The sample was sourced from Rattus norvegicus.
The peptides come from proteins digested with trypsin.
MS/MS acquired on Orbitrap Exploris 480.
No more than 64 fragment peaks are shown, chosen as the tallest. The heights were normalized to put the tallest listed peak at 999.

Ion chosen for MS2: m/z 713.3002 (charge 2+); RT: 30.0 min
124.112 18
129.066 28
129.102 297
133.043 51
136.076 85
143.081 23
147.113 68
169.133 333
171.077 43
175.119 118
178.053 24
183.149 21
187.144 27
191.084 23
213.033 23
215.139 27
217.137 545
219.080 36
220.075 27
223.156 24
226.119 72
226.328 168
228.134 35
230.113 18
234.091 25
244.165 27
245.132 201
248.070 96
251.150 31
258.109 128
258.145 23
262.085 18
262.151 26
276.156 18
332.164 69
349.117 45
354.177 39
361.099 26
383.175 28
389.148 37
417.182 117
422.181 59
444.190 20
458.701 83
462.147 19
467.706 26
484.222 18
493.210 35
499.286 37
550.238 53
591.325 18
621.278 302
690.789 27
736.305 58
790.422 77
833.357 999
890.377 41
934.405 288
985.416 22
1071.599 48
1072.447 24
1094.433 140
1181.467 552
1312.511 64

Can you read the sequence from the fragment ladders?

Since the precursor at m/z 713.3002 has charge 2+, its neutral mass is 1424.586 Da.

Reading from the C-terminal end, the y series starts at water plus a proton (19.018):
y1 175.119: +156.101 = R
y2 262.151: +87.032 = S
y3 422.181: +160.030 = C(+57.02)
y4 550.238: +128.057 = Q
y5 621.278: +71.040 = A
y6 736.305: +115.027 = D
y7 833.357: +97.052 = P
y8 934.405: +101.048 = T
y9 1094.433: +160.028 = C(+57.02)
y10 1181.467: +87.034 = S
y11 1312.511: +131.044 = M
From the final y ion to the whole peptide (MH+): 113.08 = L/I

b series from the N-terminal end, starting value H+ (1.007):
b2 245.132: +244.125 = a gap that may be F + P, or L/I + M (this step gives no order)
b3 332.164: +87.032 = S

IMSC(+57.02)TPDAQC(+57.02)SR is the matched peptide, and its calculated mass is 1424.585 Da. Caveat: nothing in these steps tells L from I.

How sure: near certain, 99%
Matched peaks: {"833.357": "y7+", "1181.467": "y10+", "217.137": "a2+", "621.278": "y5+", "934.405": "y8+", "245.132": "b2+", "1094.433": "y9+", "175.119": "y1+", "417.182": "y7++", "248.070": "int. SC(+57.02)", "458.701": "y8-H2O++", "332.164": "b3+", "1312.511": "y11+", "422.181": "y3+", "736.305": "y6+", "550.238": "y4+", "133.043": "immonium C(cam)", "349.117": "int. SC(+57.02)T", "219.080": "int. MS", "220.075": "int. SC(+57.02)-CO", "467.706": "y8++", "262.151": "y2+", "234.091": "int. C(+57.02)T-CO", "191.084": "int. MS-CO", "262.085": "int. C(+57.02)T"}